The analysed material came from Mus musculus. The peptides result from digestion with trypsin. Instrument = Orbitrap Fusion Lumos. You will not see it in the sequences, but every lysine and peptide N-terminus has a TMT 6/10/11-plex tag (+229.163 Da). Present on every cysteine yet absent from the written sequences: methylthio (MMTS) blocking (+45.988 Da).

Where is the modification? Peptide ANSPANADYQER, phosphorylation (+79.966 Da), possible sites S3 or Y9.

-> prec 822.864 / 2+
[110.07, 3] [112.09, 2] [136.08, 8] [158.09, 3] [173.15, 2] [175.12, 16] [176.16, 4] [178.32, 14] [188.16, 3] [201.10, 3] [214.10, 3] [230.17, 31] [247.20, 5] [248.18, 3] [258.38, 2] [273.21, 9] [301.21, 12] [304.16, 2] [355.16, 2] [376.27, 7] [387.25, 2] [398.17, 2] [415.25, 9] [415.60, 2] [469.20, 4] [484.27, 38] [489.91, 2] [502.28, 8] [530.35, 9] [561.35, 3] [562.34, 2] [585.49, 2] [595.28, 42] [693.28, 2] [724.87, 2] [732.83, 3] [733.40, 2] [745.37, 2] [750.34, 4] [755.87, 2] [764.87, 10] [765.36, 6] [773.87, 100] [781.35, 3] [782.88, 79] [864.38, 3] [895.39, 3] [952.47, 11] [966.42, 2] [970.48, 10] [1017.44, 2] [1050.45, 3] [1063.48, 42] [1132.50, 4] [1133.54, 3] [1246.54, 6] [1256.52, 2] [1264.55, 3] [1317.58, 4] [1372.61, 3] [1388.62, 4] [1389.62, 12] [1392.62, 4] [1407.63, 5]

When tested against y4 at 595.28, b5 at 750.34 and y9 at 1063.48, the placement at S3 holds and the placement at Y9 does not. The peptide is ANS(+79.97)PANADYQER, with the modification on S3.

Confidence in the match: 99%
Fragment annotation: 773.87 (precursor-H3PO4 2+); 595.28 (y4); 1063.48 (y9); 484.27 (b3-H3PO4); 230.17 (whole tag); 175.12 (y1); 301.21 (b1); 952.47 (b8-H3PO4); 415.25 (b2); 273.21 (a1); 136.08 (imm Y); 1246.54 (y11-H3PO4); 1132.50 (y10-H3PO4); 750.34 (b5); 469.20 (internal PANAD); 864.38 (b6); 158.09 (y1-NH3); 781.35 (y6); 895.39 (y7); 1050.45 (b8); 112.09 (imm R-NH3); 693.28 (y5-NH3); 387.25 (a2); 966.42 (y8); 304.16 (y2)